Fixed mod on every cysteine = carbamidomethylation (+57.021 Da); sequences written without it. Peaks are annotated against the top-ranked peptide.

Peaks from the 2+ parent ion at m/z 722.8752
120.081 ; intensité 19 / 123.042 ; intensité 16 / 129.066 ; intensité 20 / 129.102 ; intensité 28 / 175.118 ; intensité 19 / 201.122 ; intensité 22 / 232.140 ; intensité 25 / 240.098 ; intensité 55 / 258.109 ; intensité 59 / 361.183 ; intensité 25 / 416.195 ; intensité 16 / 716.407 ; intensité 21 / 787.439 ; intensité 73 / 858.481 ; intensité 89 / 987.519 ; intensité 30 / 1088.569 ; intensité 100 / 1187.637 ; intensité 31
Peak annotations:
* 1088.569 = y11
* 858.481 = y9
* 787.439 = y8
* 258.109 = b2
* 240.098 = b2-18
* 1187.637 = y12
* 987.519 = y10
* 232.140 = y2
* 201.122 = int. VT
* 716.407 = y7
* 175.118 = y1
Best match: EQVTEAAAQVVSGR (confident, 99%)
Calculated mass: 1443.7318 Da
Intensity explained: 81%
Backbone bonds with an ion: 8 of 13
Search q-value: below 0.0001
Order not fixed by the main ion series: E1-Q2, A8-S12

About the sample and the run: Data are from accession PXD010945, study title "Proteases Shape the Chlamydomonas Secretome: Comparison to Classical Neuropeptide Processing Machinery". The biological material was derived from Chlamydomonas reinhardtii. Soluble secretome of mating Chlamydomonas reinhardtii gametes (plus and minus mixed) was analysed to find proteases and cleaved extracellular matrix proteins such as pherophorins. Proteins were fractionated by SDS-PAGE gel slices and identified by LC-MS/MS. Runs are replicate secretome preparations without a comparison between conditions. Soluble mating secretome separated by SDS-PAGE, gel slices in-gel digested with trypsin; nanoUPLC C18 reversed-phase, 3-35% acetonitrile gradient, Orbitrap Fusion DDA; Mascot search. Experimental condition: material: soluble secretome of mating gametes; extract: SDS-PAGE gel slice, tryptic digest. Digestion enzyme: trypsin. Instrument | Orbitrap Fusion.